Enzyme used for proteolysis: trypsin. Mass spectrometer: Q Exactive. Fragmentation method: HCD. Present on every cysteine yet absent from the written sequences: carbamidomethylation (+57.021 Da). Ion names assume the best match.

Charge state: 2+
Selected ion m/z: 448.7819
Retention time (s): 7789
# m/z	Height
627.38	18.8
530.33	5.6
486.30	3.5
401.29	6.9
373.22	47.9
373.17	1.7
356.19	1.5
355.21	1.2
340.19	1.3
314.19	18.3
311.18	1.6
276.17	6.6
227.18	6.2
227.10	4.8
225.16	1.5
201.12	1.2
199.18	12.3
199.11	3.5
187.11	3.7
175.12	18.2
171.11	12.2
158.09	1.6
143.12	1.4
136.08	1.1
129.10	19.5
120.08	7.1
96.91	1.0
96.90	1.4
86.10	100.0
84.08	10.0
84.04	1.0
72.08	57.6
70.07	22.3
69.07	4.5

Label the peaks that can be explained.
- y1, 175.12
- y3, 401.29
- y4, 530.33
- y5, 627.38
- y5^2, 314.19
- b2, 171.11
- y1-17, 158.09
- a2, 143.12
- int(PE-28), 199.11
- int(IL-28), 199.18
- int(PE), 227.10
- int(IL), 227.18
- int(PEI), 340.19
- P immonium, 70.07
- V immonium, 72.08
- E-18 immonium, 84.04
- L/I immonium, 86.10

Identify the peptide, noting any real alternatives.
1. LGVPEILR (99%)